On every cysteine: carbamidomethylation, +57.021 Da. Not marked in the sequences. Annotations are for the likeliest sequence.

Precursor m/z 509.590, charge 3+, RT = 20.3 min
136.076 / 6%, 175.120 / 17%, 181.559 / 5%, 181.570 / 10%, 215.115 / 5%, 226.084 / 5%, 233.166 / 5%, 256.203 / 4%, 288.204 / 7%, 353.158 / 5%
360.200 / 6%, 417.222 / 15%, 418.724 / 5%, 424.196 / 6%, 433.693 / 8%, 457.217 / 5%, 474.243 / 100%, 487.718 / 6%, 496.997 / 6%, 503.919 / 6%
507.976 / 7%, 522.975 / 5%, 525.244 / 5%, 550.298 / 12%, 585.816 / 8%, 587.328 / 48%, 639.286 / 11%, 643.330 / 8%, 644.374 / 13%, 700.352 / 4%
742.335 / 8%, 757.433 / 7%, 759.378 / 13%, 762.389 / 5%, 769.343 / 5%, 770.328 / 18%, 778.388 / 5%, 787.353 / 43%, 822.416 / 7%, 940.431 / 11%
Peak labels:
- y1 +R, 175.12
- y4 +GAG, 360.20
- y5 +G, 417.22
- y6 +G, 474.24
- y7 +L, 587.33
- y8 +K(+42.01), 757.43
- b4, 353.16
- b5 +A, 424.20
- b6 +T, 525.24
- b8 +GG, 639.29
- b9 +M, 770.33
- b10 +K(+42.01), 940.43
- y2-NH3, 215.12
- y6-NH3, 457.22
- a9, 742.34
- prec-NH3(3+), 503.92
Assignment: AGHSATGGMK(+42.01)LGGGAGR 99%
Chemical formula: C61H103N23O21S
Monoisotopic mass: 1525.7420 Da
Explained intensity: 57%
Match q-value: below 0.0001
Protein match: Coatomer subunit delta (RET2, P43621)
Position in protein: 243-259
Observed mass: 1525.748 Da
Order not shown by the fragments: A1-S4, G14-G16

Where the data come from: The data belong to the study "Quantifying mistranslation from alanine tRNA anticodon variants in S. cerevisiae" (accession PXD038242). Sample origin: Saccharomyces cerevisiae. Experimental condition: material: cells; medium: medium lacking leucine and uracil. Enzymatic digestion was performed using trypsin. Mass spectrometer Orbitrap Eclipse, fragmentation HCD.